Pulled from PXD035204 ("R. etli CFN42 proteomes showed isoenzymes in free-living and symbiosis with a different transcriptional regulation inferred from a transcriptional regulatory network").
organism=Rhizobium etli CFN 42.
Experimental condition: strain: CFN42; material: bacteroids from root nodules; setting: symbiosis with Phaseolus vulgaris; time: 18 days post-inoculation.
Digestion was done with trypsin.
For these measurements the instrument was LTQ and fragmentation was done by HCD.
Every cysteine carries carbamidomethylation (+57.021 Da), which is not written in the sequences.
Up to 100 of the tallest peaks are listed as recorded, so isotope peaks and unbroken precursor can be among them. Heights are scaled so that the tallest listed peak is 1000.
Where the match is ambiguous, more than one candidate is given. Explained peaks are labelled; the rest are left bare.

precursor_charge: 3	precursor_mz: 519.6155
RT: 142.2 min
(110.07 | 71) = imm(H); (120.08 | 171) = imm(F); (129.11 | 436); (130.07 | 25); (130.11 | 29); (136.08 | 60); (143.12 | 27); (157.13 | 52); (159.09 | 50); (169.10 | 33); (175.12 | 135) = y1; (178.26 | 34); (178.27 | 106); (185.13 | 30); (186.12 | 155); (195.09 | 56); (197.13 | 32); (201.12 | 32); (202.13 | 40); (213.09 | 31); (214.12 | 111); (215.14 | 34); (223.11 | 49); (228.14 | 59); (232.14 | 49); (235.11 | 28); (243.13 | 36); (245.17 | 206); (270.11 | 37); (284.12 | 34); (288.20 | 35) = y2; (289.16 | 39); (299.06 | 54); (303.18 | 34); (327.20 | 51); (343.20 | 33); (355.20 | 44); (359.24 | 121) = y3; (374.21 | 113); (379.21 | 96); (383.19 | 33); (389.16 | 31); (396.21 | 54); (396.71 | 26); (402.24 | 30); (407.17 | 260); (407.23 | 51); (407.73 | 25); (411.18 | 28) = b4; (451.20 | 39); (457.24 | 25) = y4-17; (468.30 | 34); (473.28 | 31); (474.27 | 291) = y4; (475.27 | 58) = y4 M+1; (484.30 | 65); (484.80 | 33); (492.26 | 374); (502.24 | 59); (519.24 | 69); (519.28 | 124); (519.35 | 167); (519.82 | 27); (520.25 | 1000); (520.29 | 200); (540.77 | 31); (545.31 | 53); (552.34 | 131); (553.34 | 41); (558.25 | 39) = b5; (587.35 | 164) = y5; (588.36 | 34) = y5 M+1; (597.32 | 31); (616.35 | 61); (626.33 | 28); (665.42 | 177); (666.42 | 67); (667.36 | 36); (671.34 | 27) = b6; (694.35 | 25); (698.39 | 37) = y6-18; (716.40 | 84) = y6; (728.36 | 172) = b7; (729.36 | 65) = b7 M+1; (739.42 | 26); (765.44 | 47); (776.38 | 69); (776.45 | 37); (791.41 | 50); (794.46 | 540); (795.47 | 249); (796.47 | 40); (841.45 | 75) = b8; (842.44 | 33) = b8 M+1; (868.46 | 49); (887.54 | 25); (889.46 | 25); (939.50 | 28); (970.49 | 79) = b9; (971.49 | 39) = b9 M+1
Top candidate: MAAHFLGIELN[Deamidated]AIR
Certainty: near certain, 99%
Alternative assignments: none in contention
PTMs: deamidation on N11; Calculated monoisotopic mass: 1555.8181 Da; Precursor error: +4.2 ppm; Stretches of unproven order: M1-H4